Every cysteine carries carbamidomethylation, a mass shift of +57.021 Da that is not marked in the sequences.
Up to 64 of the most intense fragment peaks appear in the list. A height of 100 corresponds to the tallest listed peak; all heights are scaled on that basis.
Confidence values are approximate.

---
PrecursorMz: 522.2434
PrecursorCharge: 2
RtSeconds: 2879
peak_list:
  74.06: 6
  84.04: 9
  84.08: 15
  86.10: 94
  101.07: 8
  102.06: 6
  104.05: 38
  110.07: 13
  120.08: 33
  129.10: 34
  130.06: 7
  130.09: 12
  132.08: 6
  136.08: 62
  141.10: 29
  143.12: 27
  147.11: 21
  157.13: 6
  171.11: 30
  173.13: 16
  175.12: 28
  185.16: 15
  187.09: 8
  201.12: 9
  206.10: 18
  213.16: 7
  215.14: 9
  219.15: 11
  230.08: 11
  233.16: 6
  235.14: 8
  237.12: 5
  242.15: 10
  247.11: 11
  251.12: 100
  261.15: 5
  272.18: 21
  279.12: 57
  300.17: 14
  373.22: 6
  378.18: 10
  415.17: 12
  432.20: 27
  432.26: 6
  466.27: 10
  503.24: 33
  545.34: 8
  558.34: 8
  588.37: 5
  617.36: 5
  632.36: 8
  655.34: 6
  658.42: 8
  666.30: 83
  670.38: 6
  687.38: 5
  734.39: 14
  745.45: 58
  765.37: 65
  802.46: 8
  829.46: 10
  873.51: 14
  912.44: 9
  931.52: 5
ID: MFVYAPCR
Estimated probability: 99%
Not ruled out: none found
Modifications: only the fixed ones; Calculated mass: 1042.4728 Da; Precursor mass error: -0.6 ppm; Share of listed intensity explained: 44%; Cleavages seen: 6 of 7; Taxon: Nasonia vitripennis; Observed mass: 1042.472 Da; Residues the ladder does not order: P6-C7
Interpreted peaks: a2 (251.12), y5 (666.30), y6 (765.37), immonium Y (136.08), b2 (279.12), immonium M (104.05), y4 (503.24), immonium F (120.08), y1 (175.12), y3 (432.20), y3-NH3 (415.17), b3 (378.18), y7 (912.44)
Likely also present: VAAGLAELATK/2 at m/z 522.31, with y1 (147.11), b2 (171.11), b3 (242.15), y6 (632.36), y8 (802.46), y9 (873.51)

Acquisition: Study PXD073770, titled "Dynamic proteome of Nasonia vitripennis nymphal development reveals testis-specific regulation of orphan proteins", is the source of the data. Organism(s): Nasonia vitripennis. Proteins were cut into peptides with trypsin. What were the spectra measured on? Q Exactive HF.